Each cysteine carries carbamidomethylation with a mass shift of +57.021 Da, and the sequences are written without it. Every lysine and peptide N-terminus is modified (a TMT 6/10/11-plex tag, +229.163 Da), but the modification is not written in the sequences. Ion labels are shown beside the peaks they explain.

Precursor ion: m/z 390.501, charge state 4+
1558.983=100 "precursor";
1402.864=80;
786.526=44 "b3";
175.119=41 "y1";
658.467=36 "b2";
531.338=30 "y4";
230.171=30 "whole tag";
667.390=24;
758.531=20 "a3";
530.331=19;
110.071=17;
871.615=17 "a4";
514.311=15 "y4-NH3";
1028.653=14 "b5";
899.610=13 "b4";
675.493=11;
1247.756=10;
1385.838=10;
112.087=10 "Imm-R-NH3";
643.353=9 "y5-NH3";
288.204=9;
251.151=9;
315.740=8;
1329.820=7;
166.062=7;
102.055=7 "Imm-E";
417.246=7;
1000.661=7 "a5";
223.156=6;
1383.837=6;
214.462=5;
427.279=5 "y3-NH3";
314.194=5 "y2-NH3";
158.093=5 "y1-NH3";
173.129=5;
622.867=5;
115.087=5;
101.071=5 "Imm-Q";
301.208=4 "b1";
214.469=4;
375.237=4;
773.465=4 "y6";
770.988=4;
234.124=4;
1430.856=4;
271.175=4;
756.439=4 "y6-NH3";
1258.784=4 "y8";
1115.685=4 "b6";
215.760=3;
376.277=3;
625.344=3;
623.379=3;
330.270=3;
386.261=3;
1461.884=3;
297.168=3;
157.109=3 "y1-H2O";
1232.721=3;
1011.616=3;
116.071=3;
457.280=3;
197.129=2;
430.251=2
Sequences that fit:
- AKQLESLRR (very high, 99%)
Modified residues: only the fixed ones | Chemical formula: C62[13C]8H125N19[15N]2O18 | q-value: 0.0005 | Source protein: Mini-chromosome maintenance complex-binding protein (MCMBP, Q9BTE3) | Location: 620-628 | Observed mass: 1557.975 Da

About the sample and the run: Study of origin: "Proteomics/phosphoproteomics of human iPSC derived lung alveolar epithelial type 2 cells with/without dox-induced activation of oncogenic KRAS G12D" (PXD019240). The material is from Homo sapiens. Sample details: strain: iPSC line with NKX2-1 GFP and SFTPC tdTomato reporters; material: iPSC-derived alveolar epithelial type 2 cells; genotype: doxycycline-inducible KRAS G12D in AAVS1; extract: whole proteome; tmt mix: doxycycline vs vehicle. The enzyme used for digestion was trypsin. The mass spectrometer was Q Exactive HF-X. Processing: isotope clusters collapsed and converted to charge 1; other peaks left as measured.